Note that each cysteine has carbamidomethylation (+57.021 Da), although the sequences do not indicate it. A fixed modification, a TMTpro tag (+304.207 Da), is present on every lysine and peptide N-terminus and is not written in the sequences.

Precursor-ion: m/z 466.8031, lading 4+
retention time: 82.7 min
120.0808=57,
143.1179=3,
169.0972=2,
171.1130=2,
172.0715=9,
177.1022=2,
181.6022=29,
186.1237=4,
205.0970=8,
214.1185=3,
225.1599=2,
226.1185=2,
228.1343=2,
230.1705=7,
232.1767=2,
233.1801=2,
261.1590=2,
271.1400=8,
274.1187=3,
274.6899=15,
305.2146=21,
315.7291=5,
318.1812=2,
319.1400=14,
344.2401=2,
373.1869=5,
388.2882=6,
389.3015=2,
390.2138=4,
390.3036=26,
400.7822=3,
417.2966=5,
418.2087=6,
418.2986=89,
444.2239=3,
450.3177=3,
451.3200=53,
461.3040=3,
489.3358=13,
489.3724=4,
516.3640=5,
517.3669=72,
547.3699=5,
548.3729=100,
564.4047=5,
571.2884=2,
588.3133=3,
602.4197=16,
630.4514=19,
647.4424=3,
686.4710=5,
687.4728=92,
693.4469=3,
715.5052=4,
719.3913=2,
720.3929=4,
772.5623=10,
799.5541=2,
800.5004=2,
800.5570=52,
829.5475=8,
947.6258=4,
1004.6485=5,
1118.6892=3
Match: IVIGLFGNVVPK
ID confidence: high
Modifications: only the fixed ones; Formula: C77[13C]14H152N16[15N]4O20; Precursor mass error: -0.5 ppm; Matched intensity: 80%; Bonds covered: 11 of 11; Observed mass: 1863.183 Da; Stretches of unproven order: none
Assignments: immonium F at 120.08 | int IG-CO at 143.12 | int IG at 171.11 | int GN at 172.07 | int FG-CO at 177.10 | int NV-CO at 186.12 | int FG at 205.10 | int NV at 214.12 | int LF at 261.16 | int GNV at 271.14 | y2++ at 274.69 | cleaved tag at 305.21 | int GLF at 318.18 | int FGN at 319.14 | a1 at 390.30 | int FGNV at 418.21 | b1 at 418.30 | y1 at 451.32 | a2 at 489.37 | b2 at 517.37 | y2 at 548.37 | b3 at 630.45 | y3 at 647.44 | b4 at 687.47 | a5 at 772.56 | b5 at 800.56 | b6 at 947.63 | b7 at 1004.65 | b8 at 1118.69

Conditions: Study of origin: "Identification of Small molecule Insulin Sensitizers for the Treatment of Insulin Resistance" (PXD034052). The material is from Mus musculus. Protease for the digest: trypsin. Peptides were fragmented with HCD and the spectra were recorded on Orbitrap Eclipse.